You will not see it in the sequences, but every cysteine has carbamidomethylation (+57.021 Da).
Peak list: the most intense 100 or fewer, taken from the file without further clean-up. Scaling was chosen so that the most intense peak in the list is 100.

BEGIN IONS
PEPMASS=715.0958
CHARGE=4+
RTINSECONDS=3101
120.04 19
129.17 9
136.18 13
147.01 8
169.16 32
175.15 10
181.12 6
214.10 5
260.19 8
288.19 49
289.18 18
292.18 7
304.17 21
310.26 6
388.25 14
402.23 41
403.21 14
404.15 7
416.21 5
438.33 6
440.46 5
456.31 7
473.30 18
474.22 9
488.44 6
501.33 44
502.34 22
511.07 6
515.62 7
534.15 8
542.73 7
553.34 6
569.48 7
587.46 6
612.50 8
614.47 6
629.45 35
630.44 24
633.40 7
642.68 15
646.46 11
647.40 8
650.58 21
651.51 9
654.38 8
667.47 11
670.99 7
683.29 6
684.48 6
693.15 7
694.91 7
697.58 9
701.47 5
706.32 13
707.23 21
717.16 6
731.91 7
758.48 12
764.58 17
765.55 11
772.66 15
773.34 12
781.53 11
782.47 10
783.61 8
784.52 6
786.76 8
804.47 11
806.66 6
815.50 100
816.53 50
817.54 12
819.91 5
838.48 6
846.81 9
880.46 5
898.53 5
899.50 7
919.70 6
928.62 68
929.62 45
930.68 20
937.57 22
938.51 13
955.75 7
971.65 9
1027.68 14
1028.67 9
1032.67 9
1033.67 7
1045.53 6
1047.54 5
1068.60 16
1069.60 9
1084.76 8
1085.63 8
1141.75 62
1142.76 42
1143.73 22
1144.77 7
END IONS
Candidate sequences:
1. KVIMSAPPKDDTPM[+15.9949]FVM[+15.9949]GVNNDQYK [45%]
2. KVIM[+15.9949]SAPPKDDTPM[+15.9949]FVMGVNNDQYK [40%]
3. KVIM[+15.9949]SAPPKDDTPMFVM[+15.9949]GVNNDQYK [15%]
Positional isomers that this scan does not fully resolve.
Protein match: Glyceraldehyde-3-phosphate dehydrogenase (GAPDH1, A0A125YJ40); Residues: 266-290; Measured neutral mass: 2856.354 Da
Labelled peaks under the best match: [(120.04, "Imm-F"), (129.17, "y1-H2O"), (136.18, "Imm-Y"), (147.01, "y1"), (292.18, "y2-H2O"), (310.26, "y2"), (438.33, "y3"), (553.34, "y4"), (642.68, "b12²⁺"), (667.47, "y5"), (764.58, "b14²⁺"), (781.53, "y6"), (880.46, "y7"), (937.57, "y8"), (938.51, "y8+i")]

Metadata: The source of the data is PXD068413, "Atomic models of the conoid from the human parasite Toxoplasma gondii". The sample is from Toxoplasma gondii. The proteins were cleaved with trypsin. The instrument used was Orbitrap Eclipse. Expect fragment mass errors of up to 0.5 m/z.